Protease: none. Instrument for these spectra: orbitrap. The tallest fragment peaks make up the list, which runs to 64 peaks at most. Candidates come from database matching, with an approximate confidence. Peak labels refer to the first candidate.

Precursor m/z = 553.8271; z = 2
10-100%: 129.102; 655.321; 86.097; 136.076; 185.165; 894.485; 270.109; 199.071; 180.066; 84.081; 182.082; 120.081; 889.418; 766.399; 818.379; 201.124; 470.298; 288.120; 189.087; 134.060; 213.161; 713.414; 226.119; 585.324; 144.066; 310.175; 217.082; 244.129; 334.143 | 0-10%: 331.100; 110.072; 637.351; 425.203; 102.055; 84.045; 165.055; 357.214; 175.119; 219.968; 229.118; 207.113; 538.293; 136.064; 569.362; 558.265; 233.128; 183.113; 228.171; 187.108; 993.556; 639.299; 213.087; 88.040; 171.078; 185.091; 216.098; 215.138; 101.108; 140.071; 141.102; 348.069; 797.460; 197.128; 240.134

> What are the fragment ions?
{"Imm-L/I": 86.097, "Imm-Y": 136.076, "a2": 185.165, "y7": 894.485, "Imm-K-NH3": 84.081, "y1": 182.082, "y6": 766.399, "b4": 470.298, "b2": 213.161, "y2": 310.175, "y5": 637.351, "y3": 425.203, "Imm-E": 102.055, "Imm-E-H2O": 84.045, "internal VKE": 357.214, "y4": 538.293, "b5": 569.362, "y8": 993.556, "Imm-D": 88.040, "Imm-K": 101.108}

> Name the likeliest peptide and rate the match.
IVKEVIDKY [0.99]
Looks chimeric with: DTAYPYGYR/2 at m/z 553.25, with y1 175.119, b2 217.082, b3 288.120, y4 558.265, y5 655.321, y6 818.379, y7 889.418